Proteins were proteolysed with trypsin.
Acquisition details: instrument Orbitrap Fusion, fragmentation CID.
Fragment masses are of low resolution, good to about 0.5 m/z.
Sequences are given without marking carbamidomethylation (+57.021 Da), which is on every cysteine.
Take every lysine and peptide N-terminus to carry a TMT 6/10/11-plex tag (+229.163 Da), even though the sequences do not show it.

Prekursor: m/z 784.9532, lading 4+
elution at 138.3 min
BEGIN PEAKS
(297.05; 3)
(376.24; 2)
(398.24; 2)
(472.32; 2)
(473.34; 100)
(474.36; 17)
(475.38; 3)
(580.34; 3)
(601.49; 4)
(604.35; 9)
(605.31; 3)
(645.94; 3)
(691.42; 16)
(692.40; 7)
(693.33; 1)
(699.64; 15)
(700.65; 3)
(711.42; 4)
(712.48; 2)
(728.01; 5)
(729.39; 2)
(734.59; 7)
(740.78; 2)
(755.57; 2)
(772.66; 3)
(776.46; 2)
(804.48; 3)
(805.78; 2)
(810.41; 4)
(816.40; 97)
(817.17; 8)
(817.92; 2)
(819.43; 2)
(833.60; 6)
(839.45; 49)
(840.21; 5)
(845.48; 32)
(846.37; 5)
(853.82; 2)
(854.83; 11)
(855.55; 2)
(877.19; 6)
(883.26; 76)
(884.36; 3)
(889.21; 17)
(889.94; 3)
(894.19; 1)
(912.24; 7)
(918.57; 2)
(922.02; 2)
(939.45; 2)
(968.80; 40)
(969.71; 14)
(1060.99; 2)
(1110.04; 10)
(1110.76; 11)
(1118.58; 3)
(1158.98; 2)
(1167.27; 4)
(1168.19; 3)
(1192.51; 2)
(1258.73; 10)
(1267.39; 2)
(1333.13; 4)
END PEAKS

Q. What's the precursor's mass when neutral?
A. Result 3135.784 Da; calc: (m/z − 1.00728) × 4.

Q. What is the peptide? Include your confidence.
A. LEGPDVSLKGPGVDLPSVNLSMPK
Certainty: 0.99
Other possibilities: none in contention

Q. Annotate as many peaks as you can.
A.
mz,ion
376.24,y_1
473.34,y_2
604.35,y_3
691.42,y_4
804.48,y_5
918.57,y_6
601.49,y_9^2+
889.21,y_22^3+
472.32,b_2
699.64,b_9^2+
728.01,b_10^2+
776.46,b_11^2+
854.83,b_13^2+
912.24,b_14^2+
968.80,b_15^2+
1110.04,b_18^2+
1167.27,b_19^2+
1267.39,b_21^2+
845.48,b_13-H2O^2+
474.36,y_2 13C
605.31,y_3 13C
692.40,y_4 13C

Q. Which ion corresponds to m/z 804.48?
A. At m/z 804.48 the ion is y_5, which denotes the last 5 residues (LSMPK), charge 1+.

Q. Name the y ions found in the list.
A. y1, y2, y3, y4, y5, y6, y9 and y22.